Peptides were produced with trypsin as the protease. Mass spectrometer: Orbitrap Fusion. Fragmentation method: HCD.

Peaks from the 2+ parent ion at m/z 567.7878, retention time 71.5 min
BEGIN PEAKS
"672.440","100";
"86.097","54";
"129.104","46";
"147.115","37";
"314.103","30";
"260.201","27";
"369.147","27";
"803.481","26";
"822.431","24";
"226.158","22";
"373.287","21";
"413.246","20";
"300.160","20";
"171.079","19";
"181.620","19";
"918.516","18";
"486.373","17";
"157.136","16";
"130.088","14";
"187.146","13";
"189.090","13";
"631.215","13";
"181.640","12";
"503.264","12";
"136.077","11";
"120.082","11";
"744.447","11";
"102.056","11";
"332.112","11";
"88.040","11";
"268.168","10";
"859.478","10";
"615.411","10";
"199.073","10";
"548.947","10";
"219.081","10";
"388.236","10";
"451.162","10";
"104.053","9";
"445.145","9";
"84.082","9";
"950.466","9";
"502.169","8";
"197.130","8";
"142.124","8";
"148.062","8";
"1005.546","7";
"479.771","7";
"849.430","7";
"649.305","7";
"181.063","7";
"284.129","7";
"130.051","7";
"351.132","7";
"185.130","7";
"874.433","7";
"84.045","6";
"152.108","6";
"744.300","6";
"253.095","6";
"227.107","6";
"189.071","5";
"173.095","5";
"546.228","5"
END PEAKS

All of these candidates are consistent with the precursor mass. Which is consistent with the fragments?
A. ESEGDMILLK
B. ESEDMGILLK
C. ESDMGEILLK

Option C: ESDMGEILLK. Totals of matched b and y ions: 6 for A, 6 for B and 9 for C.

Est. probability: 0.99
Identified fragments: 672.44 y6, 86.10 immonium L/I, 129.10 y1-H2O, 147.12 y1, 314.10 b3-H2O, 260.20 y2, 803.48 y7, 373.29 y3, 413.25 int GEIL, 300.16 int GEI, 918.52 y8, 486.37 y4, 130.09 y1-NH3, 189.09 a2, 631.22 b6-H2O, 102.06 a1, 332.11 b3, 88.04 immonium D, 615.41 y5, 199.07 b2-H2O, 104.05 immonium M, 445.15 b4-H2O, 84.08 immonium K-NH3, 502.17 b5-H2O, 1005.55 y9, 84.05 immonium E-H2O, 744.30 b7-H2O, 189.07 int MG
Probably co-isolated: LTAIPKPEGSVTDVDLKDVNR, 4+, precursor 567.56. Ions: 388.24 y3, 503.26 y4, 744.45 y6, 859.48 y7